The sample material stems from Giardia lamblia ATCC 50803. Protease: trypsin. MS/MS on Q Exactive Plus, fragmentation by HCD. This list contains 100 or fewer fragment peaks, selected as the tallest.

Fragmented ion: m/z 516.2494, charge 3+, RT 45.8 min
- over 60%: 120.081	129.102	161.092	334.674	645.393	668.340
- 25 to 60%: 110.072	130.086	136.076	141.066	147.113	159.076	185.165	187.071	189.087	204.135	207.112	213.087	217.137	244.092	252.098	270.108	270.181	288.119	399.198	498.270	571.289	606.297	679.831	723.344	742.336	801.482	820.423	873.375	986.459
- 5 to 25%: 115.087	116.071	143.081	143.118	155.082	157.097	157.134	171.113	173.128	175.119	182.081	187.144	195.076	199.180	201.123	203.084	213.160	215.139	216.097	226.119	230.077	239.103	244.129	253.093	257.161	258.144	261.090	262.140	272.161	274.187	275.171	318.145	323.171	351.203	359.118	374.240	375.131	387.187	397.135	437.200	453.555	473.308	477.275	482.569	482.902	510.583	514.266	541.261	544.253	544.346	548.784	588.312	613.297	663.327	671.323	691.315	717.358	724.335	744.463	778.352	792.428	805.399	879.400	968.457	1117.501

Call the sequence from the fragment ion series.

The precursor's neutral mass is 1545.726 Da, given m/z 516.2494 and charge 3+.

y ladder from the C-terminus, baseline water + proton = 19.018:
y1 147.113: +128.095 = K
y2 204.135: +57.022 = G
y3 351.203: +147.068 = F
y4 514.266: +163.063 = Y
y5 571.289: +57.023 = G
y6 668.340: +97.051 = P
y7 805.399: +137.059 = H
y8 968.457: +163.058 = Y
What remains between the final y ion and the whole peptide (MH+)? 578.28 = a gap, left open

We read the b series from the N-terminus, starting from a proton (1.007):
b2 189.087: +188.080 = a gap (could be G + M, or S + T, in either order)
b(n) 742.336: +553.249 = a gap, left open
b(n) 879.400: +137.064 = H

Given the precursor mass, the b ion at 189.087 and the y ion at 968.457 break bonds that are 390.20 apart: a gap, left open

Putting the steps together: {188.080}{390.20}YHPGYFGK. This is not a full sequence.

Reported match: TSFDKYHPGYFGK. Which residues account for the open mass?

188.080 Da is TS, whose residues add up to 188.080.
390.20 Da is FDK, whose residues add up to 390.190.
The whole peptide comes to 1545.725 Da, against 1545.726 measured.

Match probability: 0.99
Ions assigned:
- 110.072: imm. H
- 120.081: imm. F
- 129.102: y1-H2O
- 130.086: y1-NH3
- 136.076: imm. Y
- 147.113: y1
- 161.092: a2
- 189.087: b2
- 204.135: y2
- 318.145: b3-H2O
- 334.674: y6++
- 351.203: y3
- 453.555: y11+++
- 482.569: y12+++
- 482.902: y12+++ 13C
- 514.266: y4
- 544.253: DKYH internal
- 548.784: y9++
- 571.289: y5
- 606.297: y10++
- 668.340: y6
- 671.323: y11-NH3++
- 679.831: y11++
- 723.344: y12++
- 724.335: b6-H2O
- 742.336: b6
- 805.399: y7
- 879.400: b7
- 968.457: y8